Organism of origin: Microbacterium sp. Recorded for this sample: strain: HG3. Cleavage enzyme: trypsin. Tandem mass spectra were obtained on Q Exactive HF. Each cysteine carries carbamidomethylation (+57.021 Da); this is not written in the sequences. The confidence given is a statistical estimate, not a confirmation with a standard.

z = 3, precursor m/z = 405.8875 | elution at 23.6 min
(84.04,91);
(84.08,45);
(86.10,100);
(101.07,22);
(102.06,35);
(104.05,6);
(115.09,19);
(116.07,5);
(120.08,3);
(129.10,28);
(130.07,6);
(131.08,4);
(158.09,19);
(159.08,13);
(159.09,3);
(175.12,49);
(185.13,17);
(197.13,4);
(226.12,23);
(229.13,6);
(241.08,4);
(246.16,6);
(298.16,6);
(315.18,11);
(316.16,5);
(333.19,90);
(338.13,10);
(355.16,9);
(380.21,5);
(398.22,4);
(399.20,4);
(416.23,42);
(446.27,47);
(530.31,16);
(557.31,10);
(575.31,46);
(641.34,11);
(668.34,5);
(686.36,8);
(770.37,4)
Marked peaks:
  86.10 immonium L/I
  84.04 immonium E-H2O
  333.19 y3+
  175.12 y1+
  446.27 y4+
  575.31 y5+
  84.08 immonium K-NH3
  416.23 b3+
  102.06 immonium E
  226.12 internal-PQ
  101.07 immonium Q
  158.09 b2++
  159.08 internal-SA
  315.18 b2+
  641.34 b5+
  557.31 y5-H2O+
  355.16 internal-PQE
  246.16 y2+
  298.16 b2-NH3+
  229.13 y2-NH3+
  316.16 y3-NH3+
  131.08 internal-SA-CO
  399.20 b3-NH3+
  398.22 b3-H2O+
  159.09 immonium W
Sequence: KWTPQEISAR (secure)
Modifications: none
Explained intensity: 83%
Bond coverage: 7 of 9
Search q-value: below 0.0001
Measured neutral mass: 1214.641 Da